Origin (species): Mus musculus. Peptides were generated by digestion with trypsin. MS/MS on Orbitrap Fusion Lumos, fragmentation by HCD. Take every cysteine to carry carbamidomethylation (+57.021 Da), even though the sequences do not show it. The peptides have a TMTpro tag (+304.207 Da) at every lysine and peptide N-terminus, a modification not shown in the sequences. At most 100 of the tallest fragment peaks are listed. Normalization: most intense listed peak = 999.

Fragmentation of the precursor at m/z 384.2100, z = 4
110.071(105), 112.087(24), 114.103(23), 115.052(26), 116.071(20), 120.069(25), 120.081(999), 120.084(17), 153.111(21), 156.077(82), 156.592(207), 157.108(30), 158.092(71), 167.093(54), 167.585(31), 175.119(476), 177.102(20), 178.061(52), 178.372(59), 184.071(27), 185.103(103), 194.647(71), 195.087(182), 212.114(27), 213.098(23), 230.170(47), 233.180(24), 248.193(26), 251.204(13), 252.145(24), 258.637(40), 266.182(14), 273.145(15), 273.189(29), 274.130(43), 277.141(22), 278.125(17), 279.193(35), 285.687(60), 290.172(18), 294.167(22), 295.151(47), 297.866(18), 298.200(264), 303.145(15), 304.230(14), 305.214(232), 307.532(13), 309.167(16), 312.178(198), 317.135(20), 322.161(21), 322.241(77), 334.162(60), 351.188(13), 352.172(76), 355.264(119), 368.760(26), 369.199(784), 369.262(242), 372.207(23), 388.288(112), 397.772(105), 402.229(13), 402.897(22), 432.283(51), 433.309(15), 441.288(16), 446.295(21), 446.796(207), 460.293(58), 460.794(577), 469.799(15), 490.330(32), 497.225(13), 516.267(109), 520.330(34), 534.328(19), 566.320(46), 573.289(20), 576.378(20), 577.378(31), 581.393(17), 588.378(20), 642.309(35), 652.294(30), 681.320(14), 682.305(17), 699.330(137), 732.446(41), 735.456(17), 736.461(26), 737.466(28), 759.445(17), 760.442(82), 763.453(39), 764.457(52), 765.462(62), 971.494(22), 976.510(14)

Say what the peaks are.
175.119,y1 +R
312.178,y2 +H
156.592,y2++
369.199,y3 +G
185.103,y3++
516.267,y4 +F
258.637,y4++
573.289,y5 +G
369.262,b1++ +K
397.772,b2++ +G
157.108,y1-H2O
158.092,y1-NH3
294.167,y2-H2O
295.151,y2-NH3
351.188,y3-H2O
352.172,y3-NH3
642.309,y6-H3PO4
699.330,y7-H3PO4
432.283,b3-H3PO4++
460.794,b4-H3PO4++
534.328,b5-H3PO4++
167.093,internal-GH-CO
195.087,internal-GH
110.071,imm H
112.087,imm R-NH3
120.081,imm F
305.214,whole tag

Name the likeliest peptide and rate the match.
* KGS[+79.9663]GFGHR 0.99